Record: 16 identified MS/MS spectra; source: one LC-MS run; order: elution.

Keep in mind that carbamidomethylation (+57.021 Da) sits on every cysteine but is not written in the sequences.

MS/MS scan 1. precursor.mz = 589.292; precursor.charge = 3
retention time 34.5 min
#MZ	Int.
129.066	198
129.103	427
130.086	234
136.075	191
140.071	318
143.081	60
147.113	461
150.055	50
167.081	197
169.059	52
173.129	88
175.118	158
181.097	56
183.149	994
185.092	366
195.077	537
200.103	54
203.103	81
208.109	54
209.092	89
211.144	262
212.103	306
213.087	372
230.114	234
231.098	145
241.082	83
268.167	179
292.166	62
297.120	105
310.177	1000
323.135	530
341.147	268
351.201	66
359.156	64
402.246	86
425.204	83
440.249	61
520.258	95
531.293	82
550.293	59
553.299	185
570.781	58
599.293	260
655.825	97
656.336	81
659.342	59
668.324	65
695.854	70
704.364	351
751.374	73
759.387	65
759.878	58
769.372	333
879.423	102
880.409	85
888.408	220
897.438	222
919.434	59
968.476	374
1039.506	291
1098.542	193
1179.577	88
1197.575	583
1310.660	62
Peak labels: [(147.113, "y_1 +K"), (310.177, "y_2 +Y"), (425.204, "y_3 +D"), (553.299, "y_4 +K"), (668.324, "y_5 +D"), (769.372, "y_6 +T"), (897.438, "y_7 +Q"), (968.476, "y_8 +A"), (1039.506, "y_9 +A"), (520.258, "y_9++"), (570.781, "y_10++ +T"), (1197.575, "y_11 +G"), (599.293, "y_11++"), (1310.660, "y_12 +L"), (704.364, "y_13++ +P"), (231.098, "b_2 +ET"), (359.156, "b_3 +Q"), (1098.542, "b_11"), (129.103, "y_1-H2O"), (130.086, "y_1-NH3"), (292.166, "y_2-H2O"), (879.423, "y_7-H2O"), (880.409, "y_7-NH3"), (759.387, "y_14-H2O++"), (759.878, "y_14-NH3++"), (213.087, "b_2-H2O"), (341.147, "b_3-H2O"), (203.103, "a_2"), (143.081, "int. AA"), (183.149, "int. PL-CO"), (200.103, "int. AQ"), (211.144, "int. PL"), (212.103, "int. TQ-H2O"), (230.114, "int. TQ"), (268.167, "int. PLG"), (440.249, "int. TQPL"), (136.075, "Imm-Y")]
Call: ETQPLGTAAQTDKDYK
Reliability: very strong
Intensity explained: 69%; Backbone bonds with an ion: 14 of 15; Measured neutral mass: 1764.854 Da

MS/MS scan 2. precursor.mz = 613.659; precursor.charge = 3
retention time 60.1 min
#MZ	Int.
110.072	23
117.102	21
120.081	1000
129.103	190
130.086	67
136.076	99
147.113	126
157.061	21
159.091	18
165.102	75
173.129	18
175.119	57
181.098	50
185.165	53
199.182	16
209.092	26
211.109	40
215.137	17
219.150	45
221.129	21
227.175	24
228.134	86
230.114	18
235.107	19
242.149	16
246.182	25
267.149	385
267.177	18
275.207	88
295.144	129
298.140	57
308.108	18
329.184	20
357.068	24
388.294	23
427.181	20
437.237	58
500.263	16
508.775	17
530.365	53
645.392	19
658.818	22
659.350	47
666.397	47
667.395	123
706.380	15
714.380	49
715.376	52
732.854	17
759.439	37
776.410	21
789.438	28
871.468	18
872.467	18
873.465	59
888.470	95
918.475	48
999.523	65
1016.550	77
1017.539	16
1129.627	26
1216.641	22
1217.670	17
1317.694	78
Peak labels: [(147.113, "y_1 +K"), (275.207, "y_2 +K"), (388.294, "y_3 +I"), (530.365, "y_5 +AA"), (645.392, "y_6 +D"), (759.439, "y_7 +N"), (888.470, "y_8 +E"), (1016.550, "y_9 +Q"), (508.775, "y_9++"), (1129.627, "y_10 +L"), (1216.641, "y_11 +S"), (1317.694, "y_12 +T"), (659.350, "y_12++"), (295.144, "b_2 +FF"), (129.103, "y_1-H2O"), (130.086, "y_1-NH3"), (871.468, "y_8-NH3"), (999.523, "y_9-NH3"), (500.263, "y_9-NH3++"), (714.380, "y_13-H2O++"), (267.149, "a_2"), (228.134, "int. VQ"), (230.114, "int. QT"), (242.149, "int. LQ"), (329.184, "int. VQT"), (120.081, "Imm-F"), (872.467, "y_8-NH3 iso1")]
Call: FFVQTSLQENDAAIKK
Reliability: very strong
Intensity explained: 68%; Backbone bonds with an ion: 12 of 15; Measured neutral mass: 1837.955 Da

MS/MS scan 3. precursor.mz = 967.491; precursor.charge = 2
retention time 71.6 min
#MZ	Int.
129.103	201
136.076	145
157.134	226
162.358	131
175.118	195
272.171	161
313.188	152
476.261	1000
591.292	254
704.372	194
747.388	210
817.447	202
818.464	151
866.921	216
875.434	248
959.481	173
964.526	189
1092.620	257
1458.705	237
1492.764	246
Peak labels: [(175.118, "y_1 +R"), (272.171, "y_2 +P"), (476.261, "y_4 +GF"), (591.292, "y_5 +D"), (704.372, "y_6 +I"), (817.447, "y_7 +L"), (964.526, "y_8 +F"), (1092.620, "y_9 +K"), (1492.764, "y_13"), (875.434, "y_15++ +QE"), (313.188, "b_3 +AIQ"), (1458.705, "b_13"), (866.921, "y_15-NH3++"), (157.134, "a_2")]
Call: AIQENGNDKFLIDGFPR
Reliability: very strong
Intensity explained: 79%; Backbone bonds with an ion: 11 of 16; Measured neutral mass: 1932.967 Da

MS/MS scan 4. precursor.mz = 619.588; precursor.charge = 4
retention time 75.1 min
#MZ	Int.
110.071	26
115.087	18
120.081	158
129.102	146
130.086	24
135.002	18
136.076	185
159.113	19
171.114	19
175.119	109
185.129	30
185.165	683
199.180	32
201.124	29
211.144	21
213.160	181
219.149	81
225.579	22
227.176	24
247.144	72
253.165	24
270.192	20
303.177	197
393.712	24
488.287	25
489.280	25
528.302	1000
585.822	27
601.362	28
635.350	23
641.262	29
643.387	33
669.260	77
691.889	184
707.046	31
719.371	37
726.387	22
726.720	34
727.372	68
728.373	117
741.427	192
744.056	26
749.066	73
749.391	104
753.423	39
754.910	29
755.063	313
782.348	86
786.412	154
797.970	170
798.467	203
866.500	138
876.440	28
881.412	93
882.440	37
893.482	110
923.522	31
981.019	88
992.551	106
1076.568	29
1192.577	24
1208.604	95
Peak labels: [(175.119, "y_1 +R"), (303.177, "y_3 +GA"), (786.412, "y_8"), (393.712, "y_8++"), (528.302, "y_10++ +LR"), (585.822, "y_11++ +D"), (635.350, "y_12++ +V"), (691.889, "y_13++ +L"), (741.427, "y_14++ +V"), (797.970, "y_15++ +L"), (866.500, "y_16++ +H"), (923.522, "y_17++ +N"), (981.019, "y_18++ +D"), (707.046, "y_20+++ +GT"), (755.063, "y_22+++ +SG"), (213.160, "b_2 +LV"), (881.412, "b_9"), (744.056, "b_22+++"), (185.165, "a_2"), (171.114, "int. LG"), (211.144, "int. PL"), (270.192, "int. LR"), (110.071, "Imm-H"), (798.467, "y_15++ iso1")]
Call: LVSGGTDNHLVLVDLRPLGTDGAR
Reliability: very strong
Intensity explained: 65%; Backbone bonds with an ion: 15 of 23; Measured neutral mass: 2474.323 Da

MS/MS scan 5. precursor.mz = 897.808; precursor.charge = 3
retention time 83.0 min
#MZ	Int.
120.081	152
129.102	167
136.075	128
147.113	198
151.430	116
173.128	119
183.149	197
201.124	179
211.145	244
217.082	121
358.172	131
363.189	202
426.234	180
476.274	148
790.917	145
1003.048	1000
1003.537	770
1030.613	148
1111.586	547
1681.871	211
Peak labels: [(147.113, "y_1 +K"), (363.189, "y_3 +SE"), (476.274, "y_4 +I"), (790.917, "y_14++"), (1681.871, "y_15 +T"), (1003.048, "y_18++ +PLL"), (358.172, "b_4"), (1111.586, "b_11"), (129.102, "a_2"), (173.128, "int. SI-CO"), (183.149, "int. PL-CO"), (201.124, "int. SI"), (211.145, "int. PL"), (217.082, "int. SE"), (136.075, "Imm-Y")]
Call: VGNSISEPLLTTGDALDKYQIISEK
Reliability: strong
Intensity explained: 73%; Backbone bonds with an ion: 7 of 24; Measured neutral mass: 2690.402 Da

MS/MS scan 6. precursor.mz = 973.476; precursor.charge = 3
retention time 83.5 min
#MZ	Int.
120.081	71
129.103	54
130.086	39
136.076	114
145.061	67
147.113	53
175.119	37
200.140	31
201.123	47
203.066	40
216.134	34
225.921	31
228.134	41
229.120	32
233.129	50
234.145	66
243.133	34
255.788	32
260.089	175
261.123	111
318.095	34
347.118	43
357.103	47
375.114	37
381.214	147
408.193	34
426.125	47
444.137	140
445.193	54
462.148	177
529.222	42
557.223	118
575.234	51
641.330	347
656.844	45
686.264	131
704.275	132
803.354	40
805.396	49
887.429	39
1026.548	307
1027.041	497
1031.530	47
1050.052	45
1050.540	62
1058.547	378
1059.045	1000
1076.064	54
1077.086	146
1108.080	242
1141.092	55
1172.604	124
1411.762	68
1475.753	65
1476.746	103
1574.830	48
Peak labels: [(147.113, "y_1 +K"), (234.145, "y_2 +S"), (381.214, "y_3 +F"), (641.330, "y_5 +PY"), (1058.547, "y_18++"), (1108.080, "y_19++ +V"), (1172.604, "y_20++ +E"), (145.061, "b_2 +SG"), (260.089, "b_3 +D"), (347.118, "b_4 +S"), (462.148, "b_5 +D"), (575.234, "b_6 +L"), (704.275, "b_7 +E"), (129.103, "y_1-H2O"), (130.086, "y_1-NH3"), (216.134, "y_2-H2O"), (887.429, "y_7-CH4SO"), (1026.548, "y_18-CH4SO++"), (444.137, "b_5-H2O"), (557.223, "b_6-H2O"), (686.264, "b_7-H2O"), (201.123, "int. TV"), (203.066, "int. DS"), (229.120, "int. DL"), (233.129, "int. YP-CO"), (243.133, "int. LE"), (261.123, "int. YP"), (318.095, "int. DSD"), (375.114, "int. GDSD"), (408.193, "int. PYF"), (445.193, "int. SDLE"), (120.081, "Imm-F"), (136.076, "Imm-Y"), (1027.041, "y_18-CH4SO++ iso1")]
Call: SGDSDLEVPIAIRPTSETVM[+15.9949]YPYFSK
Reliability: strong
Intensity explained: 65%; Backbone bonds with an ion: 11 of 25; Measured neutral mass: 2917.406 Da

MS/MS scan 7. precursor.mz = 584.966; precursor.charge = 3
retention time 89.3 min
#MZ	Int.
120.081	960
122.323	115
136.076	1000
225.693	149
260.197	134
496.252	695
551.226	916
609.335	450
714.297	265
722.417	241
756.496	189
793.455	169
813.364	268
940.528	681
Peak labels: [(496.252, "y_4"), (609.335, "y_5 +L"), (722.417, "y_6 +L"), (793.455, "y_7 +A"), (940.528, "y_8 +F"), (551.226, "b_5"), (714.297, "b_6 +Y"), (813.364, "b_7 +V"), (120.081, "Imm-F"), (136.076, "Imm-Y")]
Call: HNGQNYVFALLTGYR
Reliability: very strong
Intensity explained: 91%; Backbone bonds with an ion: 7 of 14; Measured neutral mass: 1751.876 Da

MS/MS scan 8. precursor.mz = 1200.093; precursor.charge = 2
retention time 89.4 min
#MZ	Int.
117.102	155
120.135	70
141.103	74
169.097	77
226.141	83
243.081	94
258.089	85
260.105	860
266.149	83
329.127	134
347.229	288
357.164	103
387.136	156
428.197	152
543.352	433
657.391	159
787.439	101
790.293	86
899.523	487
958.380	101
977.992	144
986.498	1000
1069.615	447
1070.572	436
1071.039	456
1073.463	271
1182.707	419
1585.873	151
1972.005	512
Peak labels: [(347.229, "y_3 +SIK"), (543.352, "y_5 +PV"), (657.391, "y_6 +N"), (899.523, "y_8 +IE"), (1069.615, "y_10 +GI"), (1182.707, "y_11 +L"), (1585.873, "y_15"), (1972.005, "y_18 +PCE"), (986.498, "y_18++"), (260.105, "b_2 +VC"), (357.164, "b_3 +P"), (428.197, "b_4 +A"), (958.380, "b_9"), (977.992, "y_18-NH3++"), (141.103, "int. PA-CO"), (169.097, "int. PA"), (258.089, "int. CP"), (266.149, "int. PAP"), (329.127, "int. CPA"), (387.136, "int. PCE")]
Call: VCPAPCEGSCVLGIIENPVSIK
Reliability: very strong
Intensity explained: 77%; Backbone bonds with an ion: 11 of 21; Measured neutral mass: 2398.171 Da

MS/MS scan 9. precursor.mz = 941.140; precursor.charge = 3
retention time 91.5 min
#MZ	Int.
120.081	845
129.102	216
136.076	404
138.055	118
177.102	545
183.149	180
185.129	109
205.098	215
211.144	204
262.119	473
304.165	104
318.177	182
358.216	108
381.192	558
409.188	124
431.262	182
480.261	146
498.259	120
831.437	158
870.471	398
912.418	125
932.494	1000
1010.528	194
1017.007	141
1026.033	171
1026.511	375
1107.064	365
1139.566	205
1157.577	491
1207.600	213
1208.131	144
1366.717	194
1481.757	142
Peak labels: [(318.177, "y_3 +NGK"), (431.262, "y_4 +I"), (1139.566, "y_10"), (1366.717, "y_12 +KV"), (1481.757, "y_13 +D"), (932.494, "y_17++"), (1107.064, "y_20++ +YAD"), (1157.577, "y_21++ +T"), (205.098, "b_2 +GF"), (262.119, "b_3 +G"), (409.188, "b_4 +F"), (129.102, "y_1-H2O"), (831.437, "y_15-H2O++"), (1017.007, "y_19-NH3++"), (177.102, "a_2"), (381.192, "a_4"), (304.165, "int. GFV"), (498.259, "int. PSVVD"), (120.081, "Imm-F"), (136.076, "Imm-Y")]
Call: GFGFVTYADPSVVDKVIEDDHVINGK
Reliability: strong
Intensity explained: 73%; Backbone bonds with an ion: 11 of 25; Measured neutral mass: 2820.398 Da

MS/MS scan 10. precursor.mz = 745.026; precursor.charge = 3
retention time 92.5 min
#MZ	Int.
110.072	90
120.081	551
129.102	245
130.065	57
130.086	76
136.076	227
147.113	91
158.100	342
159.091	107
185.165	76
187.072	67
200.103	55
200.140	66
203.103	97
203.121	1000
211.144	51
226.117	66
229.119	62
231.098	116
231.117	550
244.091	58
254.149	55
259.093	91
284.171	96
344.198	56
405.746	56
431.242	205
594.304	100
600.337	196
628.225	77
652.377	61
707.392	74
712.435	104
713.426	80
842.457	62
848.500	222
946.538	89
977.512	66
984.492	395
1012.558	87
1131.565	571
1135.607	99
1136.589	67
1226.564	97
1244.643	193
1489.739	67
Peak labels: [(147.113, "y_1 +K"), (284.171, "y_2 +H"), (431.242, "y_3 +F"), (594.304, "y_4 +Y"), (707.392, "y_5 +L"), (984.492, "y_8 +GGY"), (1131.565, "y_9 +F"), (1244.643, "y_10 +I"), (231.117, "b_2 +MV"), (344.198, "b_3 +I"), (129.102, "y_1-H2O"), (130.086, "y_1-NH3"), (203.121, "a_2"), (187.072, "int. GE"), (244.091, "int. GEG"), (110.072, "Imm-H"), (120.081, "Imm-F"), (136.076, "Imm-Y")]
Call: MVISGEGADEIFGGYLYFHK
Reliability: very strong
Intensity explained: 63%; Backbone bonds with an ion: 10 of 19; Measured neutral mass: 2232.056 Da

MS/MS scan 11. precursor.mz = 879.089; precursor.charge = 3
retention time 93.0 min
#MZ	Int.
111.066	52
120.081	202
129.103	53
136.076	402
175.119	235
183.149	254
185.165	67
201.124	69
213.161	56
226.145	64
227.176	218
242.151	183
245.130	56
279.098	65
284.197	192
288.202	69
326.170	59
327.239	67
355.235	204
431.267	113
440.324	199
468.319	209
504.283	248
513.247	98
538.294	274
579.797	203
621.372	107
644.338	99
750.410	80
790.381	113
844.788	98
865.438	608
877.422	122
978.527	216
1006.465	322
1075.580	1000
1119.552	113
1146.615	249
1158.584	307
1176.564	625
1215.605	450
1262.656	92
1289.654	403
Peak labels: [(175.119, "y_1 +R"), (288.202, "y_2 +I"), (621.372, "y_5 +YGL"), (750.410, "y_6 +E"), (865.438, "y_7 +D"), (978.527, "y_8 +I"), (1075.580, "y_9 +P"), (538.294, "y_9++"), (1146.615, "y_10 +A"), (644.338, "b_7"), (513.247, "b_6-H2O"), (245.130, "int. PF"), (279.098, "int. YD"), (284.197, "int. GLI"), (326.170, "int. PID"), (120.081, "Imm-F"), (136.076, "Imm-Y")]
Call: TAGGPFITTSYDYDAPIDEYGLIR
Reliability: strong
Intensity explained: 45%; Backbone bonds with an ion: 9 of 23; Measured neutral mass: 2634.245 Da
Likely also present: LLAGLLGIESGQDAMIR (2+), giving b_2 227.176, b_4 355.235, b_5 468.319, y_8 877.422, y_9 1006.465, y_10 1119.552, y_11 1176.564, y_12 1289.654

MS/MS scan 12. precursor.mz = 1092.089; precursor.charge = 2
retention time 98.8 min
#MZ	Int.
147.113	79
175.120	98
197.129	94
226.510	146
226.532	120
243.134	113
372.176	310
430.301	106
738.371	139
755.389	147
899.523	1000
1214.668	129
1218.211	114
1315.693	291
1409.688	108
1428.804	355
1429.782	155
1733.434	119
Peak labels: [(147.113, "y_1 +K"), (430.301, "y_4 +VIA"), (899.523, "y_9"), (1214.668, "y_12 +SLD"), (1315.693, "y_13 +T"), (1428.804, "y_14 +L"), (243.134, "b_2 +LE"), (372.176, "b_3 +E"), (755.389, "b_7"), (738.371, "b_7-NH3")]
Call: LEELGNVLTSLDPGDSIVIAK
Reliability: strong
Intensity explained: 74%; Backbone bonds with an ion: 8 of 20; Measured neutral mass: 2182.163 Da

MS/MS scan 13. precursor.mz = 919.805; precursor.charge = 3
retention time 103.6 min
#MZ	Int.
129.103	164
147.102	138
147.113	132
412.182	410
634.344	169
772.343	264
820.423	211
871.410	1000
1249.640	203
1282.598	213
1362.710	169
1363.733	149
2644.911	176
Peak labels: [(147.113, "y_1 +K"), (634.344, "y_6"), (820.423, "y_7 +W"), (1249.640, "y_11"), (1362.710, "y_12 +I"), (772.343, "b_6"), (871.410, "b_7 +V"), (1282.598, "b_11"), (129.103, "y_1-H2O"), (412.182, "int. PEAN")]
Call: DVYAHWVPEANIITTNLWSAELSK
Reliability: strong
Intensity explained: 86%; Backbone bonds with an ion: 8 of 23; Measured neutral mass: 2756.393 Da

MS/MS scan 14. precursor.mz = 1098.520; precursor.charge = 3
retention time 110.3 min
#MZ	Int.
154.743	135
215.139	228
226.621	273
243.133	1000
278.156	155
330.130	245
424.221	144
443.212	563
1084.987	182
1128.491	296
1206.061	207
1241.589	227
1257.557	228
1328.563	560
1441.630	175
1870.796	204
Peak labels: [(278.156, "y_2 +MK"), (1128.491, "y_9"), (1328.563, "y_11 +AE"), (1441.630, "y_12 +L"), (1084.987, "y_18++"), (243.133, "b_2 +IE"), (443.212, "b_4 +EA"), (215.139, "a_2"), (330.130, "int. EEA")]
Call: IEEAIEQAIQWLDANQLAESDEFEDKMK
Reliability: strong
Intensity explained: 71%; Backbone bonds with an ion: 7 of 27; Measured neutral mass: 3292.538 Da

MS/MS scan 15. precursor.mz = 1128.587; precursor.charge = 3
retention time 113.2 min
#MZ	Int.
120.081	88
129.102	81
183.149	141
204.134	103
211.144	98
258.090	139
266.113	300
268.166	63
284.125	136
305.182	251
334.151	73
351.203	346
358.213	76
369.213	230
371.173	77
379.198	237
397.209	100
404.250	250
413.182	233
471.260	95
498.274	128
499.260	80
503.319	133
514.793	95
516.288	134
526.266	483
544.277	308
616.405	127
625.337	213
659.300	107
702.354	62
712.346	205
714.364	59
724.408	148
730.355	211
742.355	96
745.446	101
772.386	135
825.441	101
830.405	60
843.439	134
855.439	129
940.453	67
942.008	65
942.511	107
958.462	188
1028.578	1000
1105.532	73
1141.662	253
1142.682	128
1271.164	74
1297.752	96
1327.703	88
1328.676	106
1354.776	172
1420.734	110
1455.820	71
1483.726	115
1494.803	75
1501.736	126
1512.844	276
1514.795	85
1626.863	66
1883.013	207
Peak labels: [(204.134, "y_2 +GK"), (305.182, "y_3 +T"), (404.250, "y_4 +V"), (503.319, "y_5 +V"), (616.405, "y_6 +L"), (745.446, "y_7 +E"), (1028.578, "y_9 +PW"), (514.793, "y_9++"), (1141.662, "y_10 +I"), (1297.752, "y_12 +GV"), (1354.776, "y_13 +G"), (1455.820, "y_14 +T"), (1512.844, "y_15 +G"), (1883.013, "y_18 +PCI"), (942.008, "y_18++"), (1271.164, "y_24++"), (1327.703, "y_25++ +I"), (1420.734, "y_26++ +W"), (284.125, "b_3 +EGP"), (397.209, "b_4 +L"), (544.277, "b_5 +F"), (730.355, "b_6 +W"), (843.439, "b_7 +I"), (958.462, "b_8 +D"), (1501.736, "b_13"), (129.102, "y_1-H2O"), (266.113, "b_3-H2O"), (379.198, "b_4-H2O"), (526.266, "b_5-H2O"), (712.346, "b_6-H2O"), (940.453, "b_8-H2O"), (1483.726, "b_13-H2O"), (369.213, "a_4"), (183.149, "int. PL-CO"), (211.144, "int. PL"), (258.090, "int. PC"), (268.166, "int. GPL"), (358.213, "int. PLF"), (371.173, "int. PCI"), (413.182, "int. PWE"), (625.337, "int. PWELV"), (724.408, "int. PWELVV"), (120.081, "Imm-F"), (942.511, "y_18++ iso1")]
Call: EGPLFWIDTADKQPCIGTGGVIPWELVVTGK
Reliability: very strong
Intensity explained: 78%; Backbone bonds with an ion: 19 of 30; Measured neutral mass: 3382.739 Da

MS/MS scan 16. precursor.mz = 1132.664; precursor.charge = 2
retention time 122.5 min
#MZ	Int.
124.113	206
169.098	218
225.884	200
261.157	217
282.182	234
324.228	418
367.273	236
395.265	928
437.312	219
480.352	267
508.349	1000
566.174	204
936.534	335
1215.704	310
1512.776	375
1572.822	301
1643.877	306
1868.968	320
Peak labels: [(261.157, "y_2 +NK"), (1215.704, "y_12"), (1572.822, "y_15 +EDI"), (1643.877, "y_16 +A"), (169.098, "b_2 +AP"), (282.182, "b_3 +L"), (395.265, "b_4 +L"), (508.349, "b_5 +I"), (936.534, "b_9"), (367.273, "a_4"), (480.352, "a_5"), (324.228, "int. PLL"), (437.312, "int. PLLI")]
Call: APLLIIAEDITGEALATLVVNK
Reliability: strong
Intensity explained: 79%; Backbone bonds with an ion: 9 of 21; Measured neutral mass: 2263.313 Da

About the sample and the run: The biological source of the sample is Solanum lycopersicum. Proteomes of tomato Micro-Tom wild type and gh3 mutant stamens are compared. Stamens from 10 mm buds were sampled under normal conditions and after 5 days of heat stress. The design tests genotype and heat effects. Conditions of this sample: strain: Micro-Tom; material: stamens from 10 mm floral buds. Proteolysis: trypsin. Instrument of acquisition: Q Exactive.